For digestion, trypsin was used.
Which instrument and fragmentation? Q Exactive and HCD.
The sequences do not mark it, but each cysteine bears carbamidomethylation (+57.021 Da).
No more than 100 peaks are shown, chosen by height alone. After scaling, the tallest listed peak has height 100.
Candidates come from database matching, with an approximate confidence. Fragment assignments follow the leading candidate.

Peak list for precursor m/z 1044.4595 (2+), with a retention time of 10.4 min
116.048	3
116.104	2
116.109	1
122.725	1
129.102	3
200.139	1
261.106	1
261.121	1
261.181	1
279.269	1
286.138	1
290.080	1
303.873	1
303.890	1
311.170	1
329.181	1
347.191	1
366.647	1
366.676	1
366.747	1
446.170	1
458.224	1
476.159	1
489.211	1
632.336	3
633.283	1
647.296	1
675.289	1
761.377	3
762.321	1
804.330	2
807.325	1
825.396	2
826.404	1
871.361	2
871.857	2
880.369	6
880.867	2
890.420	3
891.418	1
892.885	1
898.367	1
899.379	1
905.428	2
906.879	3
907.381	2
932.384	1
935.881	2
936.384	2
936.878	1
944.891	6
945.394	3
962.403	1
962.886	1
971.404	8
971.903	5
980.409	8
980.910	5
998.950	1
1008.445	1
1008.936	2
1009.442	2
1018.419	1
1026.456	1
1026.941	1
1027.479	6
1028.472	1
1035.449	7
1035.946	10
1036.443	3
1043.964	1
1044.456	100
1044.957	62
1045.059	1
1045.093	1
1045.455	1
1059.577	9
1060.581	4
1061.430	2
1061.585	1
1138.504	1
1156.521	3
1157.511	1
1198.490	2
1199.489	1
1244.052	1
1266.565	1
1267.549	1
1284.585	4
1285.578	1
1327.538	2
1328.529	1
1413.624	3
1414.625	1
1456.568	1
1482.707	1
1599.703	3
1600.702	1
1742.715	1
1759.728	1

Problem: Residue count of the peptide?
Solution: 16 amino acid residues.

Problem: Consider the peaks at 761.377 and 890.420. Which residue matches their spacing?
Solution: The distance between the peaks is 129.043, which fits the residue mass of glutamate (E), 129.043.

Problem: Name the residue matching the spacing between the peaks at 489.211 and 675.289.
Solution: Subtraction gives 186.078, which matches the residue mass of tryptophan (W) (186.079).

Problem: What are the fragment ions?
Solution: y3 (347.191), y5 (632.336), y6 (761.377), y7 (890.420), y8 (1027.479), y9 (1156.521), y10 (1284.585), y11 (1413.624), y12 (1599.703), y13 (1759.728), y13++ (880.369), y14++ (944.891), y15++ (1008.936), b2 (200.139), b3 (329.181), b4 (489.211), b5 (675.289), b6 (804.330), b7 (932.384), b8 (1061.430), b9 (1198.490), b10 (1327.538), b11 (1456.568), b13++ (871.361), b14++ (906.879), b15++ (971.404), y1-H2O (129.102), y4-H2O (458.224), y9-H2O (1138.504), y10-H2O (1266.565), y10-NH3 (1267.549), y13-NH3 (1742.715), y13-NH3++ (871.857), y14-H2O++ (935.881), b3-H2O (311.170), b14-NH3++ (898.367), b15-H2O++ (962.403), b15-NH3++ (962.886), a5 (647.296), p-H2O++ (1035.449), p-NH3++ (1035.946), p++ (1044.456), internal-EC (290.080), internal-ECW (476.159), y13++ isotope (880.867), y7 isotope (891.418), b14++ isotope (907.381), y14-H2O++ isotope (936.384), y14-H2O++ 2nd isotope (936.878), y14++ isotope (945.394), b15++ isotope (971.903), y15++ isotope (1009.442), p-NH3++ isotope (1036.443), p++ isotope (1044.957), p++ 2nd isotope (1045.455), b9 isotope (1199.489), y10 isotope (1285.578), y11 isotope (1414.625), y12 isotope (1600.702)

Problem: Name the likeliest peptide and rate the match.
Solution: AKECWEQEHEEREAEK
P(correct): 99%

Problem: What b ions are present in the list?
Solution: b2, b3, b4, b5, b6, b7, b8, b9, b10, b11, b13, b14 and b15.

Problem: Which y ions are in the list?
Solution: y3, y5, y6, y7, y8, y9, y10, y11, y12, y13, y14 and y15.

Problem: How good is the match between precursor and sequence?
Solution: We calculate m/z 1044.4580, so the error is +1.4 ppm.

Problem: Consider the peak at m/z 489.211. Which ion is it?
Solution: Identity of m/z 489.211: b4 - the first 4 residues (AKEC), charge 1+.